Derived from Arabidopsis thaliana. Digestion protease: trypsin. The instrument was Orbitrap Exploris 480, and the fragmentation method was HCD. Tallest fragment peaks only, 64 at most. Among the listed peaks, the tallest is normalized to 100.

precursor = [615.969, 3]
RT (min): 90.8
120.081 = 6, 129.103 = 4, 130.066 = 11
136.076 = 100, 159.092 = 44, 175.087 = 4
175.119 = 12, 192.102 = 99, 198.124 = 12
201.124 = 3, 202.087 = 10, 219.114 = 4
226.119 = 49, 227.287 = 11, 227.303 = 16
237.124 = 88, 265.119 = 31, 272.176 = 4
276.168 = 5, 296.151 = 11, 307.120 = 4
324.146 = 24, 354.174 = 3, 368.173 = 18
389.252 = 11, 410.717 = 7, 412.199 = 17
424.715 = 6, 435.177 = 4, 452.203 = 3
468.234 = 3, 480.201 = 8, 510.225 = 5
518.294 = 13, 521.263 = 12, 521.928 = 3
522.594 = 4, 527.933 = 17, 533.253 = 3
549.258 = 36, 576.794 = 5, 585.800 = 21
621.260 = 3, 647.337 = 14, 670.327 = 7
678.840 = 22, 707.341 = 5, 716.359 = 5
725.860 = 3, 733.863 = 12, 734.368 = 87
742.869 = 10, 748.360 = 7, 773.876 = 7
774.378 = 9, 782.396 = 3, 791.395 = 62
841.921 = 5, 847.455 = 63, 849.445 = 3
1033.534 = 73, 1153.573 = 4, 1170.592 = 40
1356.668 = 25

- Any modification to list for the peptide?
  The answer is no.

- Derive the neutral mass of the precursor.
  The calculation (m/z − 1.00728) × 3 returns 1844.885 Da.

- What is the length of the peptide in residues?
  The peptide has 14 residues.

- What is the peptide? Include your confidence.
  YTPQWHWLSEELTR
Confidence in the match: confident, 99%

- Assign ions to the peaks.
  136.08 Y immonium, 159.09 W immonium, 175.12 y1, 198.12 internal PQ-CO, 201.12 internal LS, 226.12 internal PQ, 237.12 a2, 265.12 b2, 276.17 y2, 296.15 internal WH-CO, 324.15 internal WH, 389.25 y3, 412.20 internal PQW, 452.20 internal QWH, 510.23 internal WHW, 518.29 y4, 527.93 y12^3, 549.26 internal PQWH, 576.79 y9-H2O^2, 585.80 y9^2, 647.34 y5, 670.33 y10-NH3^2, 678.84 y10^2, 716.36 y6-H2O, 733.86 y11-H2O^2, 734.37 y6, 742.87 y11^2, 782.40 y12-H2O^2, 791.40 y12^2, 841.92 y13^2, 847.46 y7, 1033.53 y8, 1153.57 y9-NH3, 1170.59 y9, 1356.67 y10